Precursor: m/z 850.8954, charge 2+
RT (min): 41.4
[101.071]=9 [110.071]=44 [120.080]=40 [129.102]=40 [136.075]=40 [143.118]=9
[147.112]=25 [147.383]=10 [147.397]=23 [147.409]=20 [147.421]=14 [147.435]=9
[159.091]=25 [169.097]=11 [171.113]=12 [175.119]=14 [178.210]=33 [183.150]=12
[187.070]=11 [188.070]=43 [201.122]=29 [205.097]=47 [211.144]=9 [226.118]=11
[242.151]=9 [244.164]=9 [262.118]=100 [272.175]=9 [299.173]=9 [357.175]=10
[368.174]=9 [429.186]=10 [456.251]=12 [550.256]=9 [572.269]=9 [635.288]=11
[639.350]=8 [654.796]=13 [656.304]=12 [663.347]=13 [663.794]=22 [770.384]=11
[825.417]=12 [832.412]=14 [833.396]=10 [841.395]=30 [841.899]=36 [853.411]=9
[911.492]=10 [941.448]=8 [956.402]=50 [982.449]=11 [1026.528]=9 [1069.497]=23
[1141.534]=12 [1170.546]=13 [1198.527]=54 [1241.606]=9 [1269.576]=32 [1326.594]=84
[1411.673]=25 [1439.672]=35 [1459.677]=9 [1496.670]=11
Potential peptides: {"DTEGPRQGDLEAGLGW": 0.99}
PTMs: none
Formula: C72H109N21O27
Calculated mass: 1699.7802 Da
Error: -2.3 ppm
Matched intensity: 51%
Bonds covered: 9 of 15
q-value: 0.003
Specificity: one end was not made by the enzyme
Stretches of unproven order: D1-R6, Q7-G8
Peak annotations:
| m/z | ion |
|---|---|
| 101.071 | imm(Q) |
| 143.118 | GL-CO internal |
| 159.091 | imm(W) |
| 171.113 | GL internal |
| 187.070 | EG internal |
| 205.097 | y1 |
| 242.151 | AGL internal |
| 262.118 | y2 |
| 299.173 | AGLG internal |
| 635.288 | b12^2 |
| 654.796 | b13-H2O^2 |
| 656.304 | b6 |
| 663.794 | b13^2 |
| 841.395 | b8 |
| 841.899 | precursor-H2O^2 |
| 956.402 | b9 |
| 1069.497 | b10 |
| 1170.546 | a11 |
| 1198.527 | b11 |
| 1269.576 | b12 |
| 1326.594 | b13 |
| 1411.673 | a14 |
| 1439.672 | b14 |
| 1496.670 | b15 |

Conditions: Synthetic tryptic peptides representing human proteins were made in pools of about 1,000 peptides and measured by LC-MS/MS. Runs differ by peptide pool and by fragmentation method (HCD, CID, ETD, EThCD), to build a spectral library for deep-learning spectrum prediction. Which instrument and fragmentation? Orbitrap Fusion ETD and HCD. Source: synthetic peptides.